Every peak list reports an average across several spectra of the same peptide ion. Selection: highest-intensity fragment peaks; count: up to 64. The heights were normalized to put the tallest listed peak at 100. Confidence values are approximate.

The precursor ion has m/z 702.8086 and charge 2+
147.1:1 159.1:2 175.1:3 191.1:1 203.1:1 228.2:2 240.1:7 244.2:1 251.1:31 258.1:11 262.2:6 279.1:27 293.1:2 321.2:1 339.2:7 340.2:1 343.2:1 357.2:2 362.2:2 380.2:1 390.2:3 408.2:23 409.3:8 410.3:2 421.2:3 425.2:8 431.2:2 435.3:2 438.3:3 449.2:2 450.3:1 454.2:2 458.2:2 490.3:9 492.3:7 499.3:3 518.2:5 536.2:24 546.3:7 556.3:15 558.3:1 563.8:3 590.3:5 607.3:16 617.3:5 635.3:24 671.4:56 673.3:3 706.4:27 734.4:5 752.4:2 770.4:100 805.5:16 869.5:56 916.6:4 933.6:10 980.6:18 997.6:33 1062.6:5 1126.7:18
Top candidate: DYEQVVDM(ox)FSR (0.99)
PTMs: oxidation on M8 | Chemical formula: C60H89N15O22S | Calculated monoisotopic mass: 1403.6027 Da | Matched intensity: 81% | Bonds covered: 9 of 10
Assigned peaks:
175.1,y1
251.1,a2
262.2,y2
279.1,b2
380.2,a3
390.2,b3-H2O
408.2,b3
409.3,y3
410.3,y3+i
490.3,y8-H2O²⁺
499.3,y8²⁺
518.2,b4-H2O
536.2,b4
556.3,y4
563.8,y9²⁺
607.3,a5
617.3,b5-H2O
635.3,b5
671.4,y5
706.4,a6
734.4,b6
752.4,y6-H2O
770.4,y6
869.5,y7
980.6,y8-NH3
997.6,y8
1126.7,y9

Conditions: Sample source (organism): Rattus norvegicus. Fragmentation was done with CID. Fragment m/z values are accurate only to about 0.5.